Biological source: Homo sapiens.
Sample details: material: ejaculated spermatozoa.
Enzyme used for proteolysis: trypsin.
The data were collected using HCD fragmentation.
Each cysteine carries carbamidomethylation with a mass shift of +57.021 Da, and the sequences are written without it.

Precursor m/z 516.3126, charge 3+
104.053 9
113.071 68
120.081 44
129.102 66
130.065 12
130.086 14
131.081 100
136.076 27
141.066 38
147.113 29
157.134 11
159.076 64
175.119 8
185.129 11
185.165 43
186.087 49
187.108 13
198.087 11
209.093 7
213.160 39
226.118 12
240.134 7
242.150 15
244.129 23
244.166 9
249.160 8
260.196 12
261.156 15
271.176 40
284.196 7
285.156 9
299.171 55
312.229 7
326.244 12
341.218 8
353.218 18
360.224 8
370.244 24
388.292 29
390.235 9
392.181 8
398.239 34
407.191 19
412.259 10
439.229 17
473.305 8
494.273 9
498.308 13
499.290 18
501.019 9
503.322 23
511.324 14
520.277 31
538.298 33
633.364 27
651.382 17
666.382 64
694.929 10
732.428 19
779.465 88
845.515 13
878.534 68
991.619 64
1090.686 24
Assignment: GTGGALVLVLYDKIK
Estimated probability: 99%
Could also be: none found
Modified residues: none; Monoisotopic mass: 1545.9130 Da; Precursor error: +1.9 ppm; Intensity explained: 70%; Source protein: ADP/ATP translocase 4 (SLC25A31, Q9H0C2); Residues: 291-305; Observed mass: 1545.916 Da
Peak labels:
129.102  y(1)-H2O
130.086  y(1)-NH3
131.081  a(2)
136.076  Imm-Y
141.066  b(2)-H2O
147.113  y(1)
157.134  internal-AL-CO
159.076  b(2)
185.129  internal-AL
185.165  internal-LV-CO
186.087  internal-GGA
198.087  b(3)-H2O
213.160  internal-LV
242.150  internal-GAL
244.129  internal-DK
260.196  y(2)
284.196  internal-ALV
299.171  internal-GGAL
312.229  internal-VLV
326.244  internal-LVL
341.218  internal-GALV
388.292  y(3)
390.235  y(6)(2+)
392.181  internal-LYD
407.191  internal-YDK
439.229  b(6)-H2O
503.322  y(4)
520.277  internal-LYDK
538.298  b(7)-H2O
651.382  b(8)-H2O
666.382  y(5)
694.929  y(13)(2+)
779.465  y(6)
878.534  y(7)
991.619  y(8)
1090.686  y(9)